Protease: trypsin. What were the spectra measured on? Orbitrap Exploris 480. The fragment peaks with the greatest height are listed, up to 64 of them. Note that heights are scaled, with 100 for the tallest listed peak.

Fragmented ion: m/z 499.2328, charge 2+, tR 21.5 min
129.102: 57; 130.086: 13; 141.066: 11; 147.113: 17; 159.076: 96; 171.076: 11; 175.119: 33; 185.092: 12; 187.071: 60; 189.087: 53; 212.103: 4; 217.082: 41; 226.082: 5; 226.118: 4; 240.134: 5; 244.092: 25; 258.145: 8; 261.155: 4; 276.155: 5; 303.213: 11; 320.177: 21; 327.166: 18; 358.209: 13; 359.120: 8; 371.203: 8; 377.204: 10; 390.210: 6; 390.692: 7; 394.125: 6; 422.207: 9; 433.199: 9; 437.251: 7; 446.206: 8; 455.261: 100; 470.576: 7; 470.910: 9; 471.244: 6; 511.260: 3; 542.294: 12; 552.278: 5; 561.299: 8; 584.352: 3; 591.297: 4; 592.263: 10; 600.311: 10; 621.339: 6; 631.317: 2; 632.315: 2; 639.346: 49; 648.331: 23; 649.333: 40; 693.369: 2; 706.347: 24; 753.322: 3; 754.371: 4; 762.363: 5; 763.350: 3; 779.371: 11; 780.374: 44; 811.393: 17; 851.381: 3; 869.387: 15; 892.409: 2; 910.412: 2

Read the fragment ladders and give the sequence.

Precursor m/z 499.2328 at 2+ works out to 996.451 Da neutral mass.

y series from the C-terminal end, starting value H2O + H+ (19.018):
y1 147.113: +128.095 = K
y2 261.155: +114.042 = N
y3 358.209: +97.054 = P
y4 455.261: +97.052 = P
y5 542.294: +87.033 = S
y6 639.346: +97.052 = P
y7 754.371: +115.025 = D
y8 811.393: +57.022 = G
Delta mass, final y ion to intact peptide (MH+): 186.07 = maybe W, or A + D, or E + G; order not shown

In the b series, reading runs from the N-terminus and begins at a proton (1.007):
b? 187.071: +186.064 = maybe W, or A + D, or E + G; order not shown
b? 244.092: +57.021 = G
b? 359.120: +115.028 = D

From these steps alone: <186.064>GDPSPPNK.

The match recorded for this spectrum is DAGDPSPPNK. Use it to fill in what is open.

The gap of 186.064 is DA, calculated 186.064.
The whole peptide comes to 996.451 Da, against 996.451 measured.

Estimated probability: 99%
Fragment annotation: 455.261 = y4 | 159.076 = a2 | 187.071 = b2 | 129.102 = y1-18 | 639.346 = y6 | 244.092 = b3 | 320.177 = y6^2 | 811.393 = y8 | 147.113 = y1 | 130.086 = y1-17 | 358.209 = y3 | 542.294 = y5 | 185.092 = internal PS | 359.120 = b4 | 437.251 = y4-18 | 621.339 = y6-18 | 226.082 = b3-18 | 754.371 = y7 | 212.103 = internal PN | 261.155 = y2